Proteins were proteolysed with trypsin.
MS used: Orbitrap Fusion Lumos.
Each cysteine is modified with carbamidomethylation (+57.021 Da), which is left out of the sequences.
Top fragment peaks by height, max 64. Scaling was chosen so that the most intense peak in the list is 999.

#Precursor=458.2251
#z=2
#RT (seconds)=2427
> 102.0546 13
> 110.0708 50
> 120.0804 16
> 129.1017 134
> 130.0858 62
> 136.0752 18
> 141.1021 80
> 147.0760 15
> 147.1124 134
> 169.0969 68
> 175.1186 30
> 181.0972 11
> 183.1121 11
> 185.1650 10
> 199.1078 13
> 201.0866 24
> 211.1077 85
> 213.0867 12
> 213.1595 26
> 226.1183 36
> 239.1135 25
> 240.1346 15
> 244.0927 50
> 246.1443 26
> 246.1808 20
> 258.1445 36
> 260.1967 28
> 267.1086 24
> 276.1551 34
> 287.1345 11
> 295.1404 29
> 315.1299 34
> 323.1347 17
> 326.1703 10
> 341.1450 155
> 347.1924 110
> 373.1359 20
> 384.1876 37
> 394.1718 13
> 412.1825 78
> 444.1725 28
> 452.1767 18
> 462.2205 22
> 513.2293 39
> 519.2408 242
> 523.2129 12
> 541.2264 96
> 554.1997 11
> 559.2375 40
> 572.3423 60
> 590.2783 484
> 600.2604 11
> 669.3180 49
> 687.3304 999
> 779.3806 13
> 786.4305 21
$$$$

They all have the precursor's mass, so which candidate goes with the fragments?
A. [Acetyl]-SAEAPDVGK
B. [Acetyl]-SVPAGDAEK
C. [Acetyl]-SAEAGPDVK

[Acetyl]-SVPAGDAEK, choice B. Series b and y, matched ions: 3 for A, 8 for B and 4 for C.

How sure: 99%
Fragment assignments:
* 147.1124 = y1
* 276.1551 = y2
* 347.1924 = y3
* 462.2205 = y4
* 519.2408 = y5
* 590.2783 = y6
* 687.3304 = y7
* 326.1703 = b3
* 129.1017 = y1-H2O
* 130.0858 = y1-NH3
* 258.1445 = y2-H2O
* 669.3180 = y7-H2O
* 211.1077 = b2-H2O
* 102.0546 = a1
* 141.1021 = internal-PA-CO
* 169.0969 = internal-PA
* 201.0866 = internal-AE
* 226.1183 = internal-PAG
* 244.0927 = internal-AGD
* 315.1299 = internal-AGDA
* 341.1450 = internal-PAGD
* 373.1359 = internal-GDAE
* 412.1825 = internal-PAGDA
* 541.2264 = internal-PAGDAE